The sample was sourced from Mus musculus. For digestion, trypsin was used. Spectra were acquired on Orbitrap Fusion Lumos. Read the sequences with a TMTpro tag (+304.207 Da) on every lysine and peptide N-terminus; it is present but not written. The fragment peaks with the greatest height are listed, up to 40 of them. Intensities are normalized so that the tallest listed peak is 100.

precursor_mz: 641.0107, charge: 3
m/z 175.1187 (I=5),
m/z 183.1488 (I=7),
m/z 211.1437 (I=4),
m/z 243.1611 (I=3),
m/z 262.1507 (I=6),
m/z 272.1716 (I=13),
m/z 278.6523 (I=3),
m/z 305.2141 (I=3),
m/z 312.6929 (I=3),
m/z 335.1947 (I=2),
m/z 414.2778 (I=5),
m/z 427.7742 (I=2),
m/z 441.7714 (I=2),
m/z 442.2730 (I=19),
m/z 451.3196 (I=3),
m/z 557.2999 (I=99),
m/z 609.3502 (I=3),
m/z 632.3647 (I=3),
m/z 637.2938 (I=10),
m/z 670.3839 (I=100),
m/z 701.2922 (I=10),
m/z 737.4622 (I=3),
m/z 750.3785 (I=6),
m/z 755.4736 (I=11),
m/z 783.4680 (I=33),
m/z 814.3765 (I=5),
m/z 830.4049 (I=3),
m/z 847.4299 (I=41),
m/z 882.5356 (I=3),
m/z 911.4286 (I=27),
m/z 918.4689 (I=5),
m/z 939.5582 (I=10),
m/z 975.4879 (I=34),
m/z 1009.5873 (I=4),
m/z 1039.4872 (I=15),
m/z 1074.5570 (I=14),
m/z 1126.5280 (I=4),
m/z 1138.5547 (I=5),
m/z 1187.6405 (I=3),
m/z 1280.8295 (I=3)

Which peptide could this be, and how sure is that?
1. HDLLVGAPLYM[Oxidation]ESR: 99%

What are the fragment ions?
m/z 175.1187: y1+
m/z 183.1488: int(PL-CO)
m/z 211.1437: int(PL)
m/z 262.1507: y2+
m/z 305.2141: cleaved tag
m/z 414.2778: a1+
m/z 441.7714: b5++
m/z 442.2730: b1+
m/z 557.2999: b2+
m/z 637.2938: y5-CH4SO+
m/z 670.3839: b3+
m/z 701.2922: y5+
m/z 750.3785: y6-CH4SO+
m/z 755.4736: a4+
m/z 783.4680: b4+
m/z 814.3765: y6+
m/z 847.4299: y7-CH4SO+
m/z 882.5356: b5+
m/z 911.4286: y7+
m/z 918.4689: y8-CH4SO+
m/z 939.5582: b6+
m/z 975.4879: y9-CH4SO+
m/z 1039.4872: y9+
m/z 1074.5570: y10-CH4SO+
m/z 1138.5547: y10+
m/z 1187.6405: y11-CH4SO+

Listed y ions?
y1, y2, y5, y6, y7, y9 and y10.

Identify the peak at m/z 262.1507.
m/z 262.1507 is identified as y2+, representing the last 2 residues (SR), charge 1+.